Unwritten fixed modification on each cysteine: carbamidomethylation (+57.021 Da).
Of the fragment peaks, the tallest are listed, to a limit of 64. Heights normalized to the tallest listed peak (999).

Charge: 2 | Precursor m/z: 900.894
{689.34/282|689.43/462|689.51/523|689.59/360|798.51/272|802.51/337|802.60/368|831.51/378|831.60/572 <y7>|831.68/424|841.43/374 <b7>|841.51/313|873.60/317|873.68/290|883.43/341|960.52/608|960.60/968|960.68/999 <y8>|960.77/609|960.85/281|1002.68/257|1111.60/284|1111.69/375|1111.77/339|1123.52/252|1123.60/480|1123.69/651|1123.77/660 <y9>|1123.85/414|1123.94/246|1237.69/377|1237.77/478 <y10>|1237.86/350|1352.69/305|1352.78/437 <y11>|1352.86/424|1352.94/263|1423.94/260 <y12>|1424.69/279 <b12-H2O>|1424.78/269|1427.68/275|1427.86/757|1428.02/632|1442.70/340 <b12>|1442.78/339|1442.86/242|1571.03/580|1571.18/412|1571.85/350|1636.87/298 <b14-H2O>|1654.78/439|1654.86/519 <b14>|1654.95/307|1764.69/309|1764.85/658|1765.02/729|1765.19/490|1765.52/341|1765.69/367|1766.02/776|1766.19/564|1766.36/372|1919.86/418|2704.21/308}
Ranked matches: {"N[Deamidated]FDADNYEDDEILVK": "85%", "something else": "15%"}
Elemental formula: C78H113N17O32
Intensity explained: 19%
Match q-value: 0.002
Protein: DNA-directed RNA polymerase subunit beta (rpoB, Q6MRX6)
Neutral mass: 1799.773 Da
Order taken from the database: N1-D3, D9-I12, L13-V14

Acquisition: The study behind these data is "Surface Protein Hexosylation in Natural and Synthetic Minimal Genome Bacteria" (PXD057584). The study's record names Mycoplasmoides genitalium G37 and Mycoplasma mycoides subsp. capri str. GM12. Sample conditions: strain: JCVI-Syn3A; material: membrane-enriched cell fraction; genotype: synthetic minimal genome; medium: SP4 medium with 3 mg/mL maltose; time: stationary phase; extract: trypsin/Lys-C digest, C18 cleanup. Protein cleavage by trypsin. Mass spectrometer: LTQ Orbitrap Velos Pro. Fragments were measured at unit resolution, so match them within 0.5 m/z.